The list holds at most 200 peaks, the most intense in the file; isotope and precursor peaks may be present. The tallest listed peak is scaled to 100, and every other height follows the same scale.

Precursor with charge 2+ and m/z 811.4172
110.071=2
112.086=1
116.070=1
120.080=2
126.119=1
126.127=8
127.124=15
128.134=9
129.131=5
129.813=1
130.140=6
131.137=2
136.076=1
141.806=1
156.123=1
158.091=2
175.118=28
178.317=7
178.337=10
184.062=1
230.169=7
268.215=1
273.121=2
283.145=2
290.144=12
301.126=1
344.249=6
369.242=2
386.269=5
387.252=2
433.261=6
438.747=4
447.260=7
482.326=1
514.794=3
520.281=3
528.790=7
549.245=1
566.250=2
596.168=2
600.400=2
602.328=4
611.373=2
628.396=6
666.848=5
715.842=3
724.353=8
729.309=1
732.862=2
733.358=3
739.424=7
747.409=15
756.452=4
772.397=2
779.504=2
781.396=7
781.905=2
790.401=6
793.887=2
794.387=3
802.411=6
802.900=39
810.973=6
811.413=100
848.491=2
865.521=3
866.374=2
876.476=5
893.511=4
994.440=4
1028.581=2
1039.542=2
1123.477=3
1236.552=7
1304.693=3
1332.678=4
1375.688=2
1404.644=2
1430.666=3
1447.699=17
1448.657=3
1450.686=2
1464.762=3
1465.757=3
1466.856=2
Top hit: (tmt)-RIEQHYFEDR
Reliability: 99%
Error: -0.8 ppm
Matched intensity: 77%
Bond coverage: 9 of 9
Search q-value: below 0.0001
From protein: Metaxin-2 (MTX2, O75431)
Residues: 248-257
Neutral mass: 1620.820 Da
Order not shown by the fragments: none
Annotation:
m/z 811.413: parent++
m/z 802.900: parent-NH3++
m/z 175.118: y1
m/z 1447.699: b9
m/z 127.124: reporter
m/z 290.144: y2
m/z 128.134: reporter
m/z 724.353: b9++
m/z 126.127: reporter
m/z 1236.552: y9
m/z 739.424: b4-NH3
m/z 447.260: b5++
m/z 230.169: whole tag
m/z 528.790: b6++
m/z 628.396: b3
m/z 802.411: parent-H2O++
m/z 130.140: reporter
m/z 666.848: b8++
m/z 129.131: reporter
m/z 386.269: b1
m/z 876.476: b5-NH3
m/z 994.440: y7
m/z 438.747: b5-NH3++
m/z 893.511: b5
m/z 756.452: b4
m/z 602.328: b7++
m/z 1332.678: b8
m/z 1304.693: a8
m/z 1430.666: b9-NH3
m/z 865.521: a5
m/z 520.281: b6-NH3++
m/z 1123.477: y8
m/z 715.842: b9-NH3++
m/z 131.137: reporter
m/z 158.091: y1-NH3
m/z 110.071: Imm-H
m/z 566.250: y4
m/z 273.121: y2-NH3
m/z 611.373: b3-NH3
m/z 1039.542: b6-NH3
m/z 600.400: a3
m/z 120.080: Imm-F
m/z 866.374: y6
m/z 112.086: Imm-R-NH3
m/z 482.326: b2-NH3
m/z 729.309: y5
m/z 301.126: int HY
m/z 136.076: Imm-Y
m/z 126.119: reporter

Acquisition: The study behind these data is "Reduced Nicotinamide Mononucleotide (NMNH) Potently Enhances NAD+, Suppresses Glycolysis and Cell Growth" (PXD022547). Taxonomy: Homo sapiens. The sample: material: cultured cells. Enzyme: trypsin. Instrument: Orbitrap Fusion Lumos (fragmentation by HCD).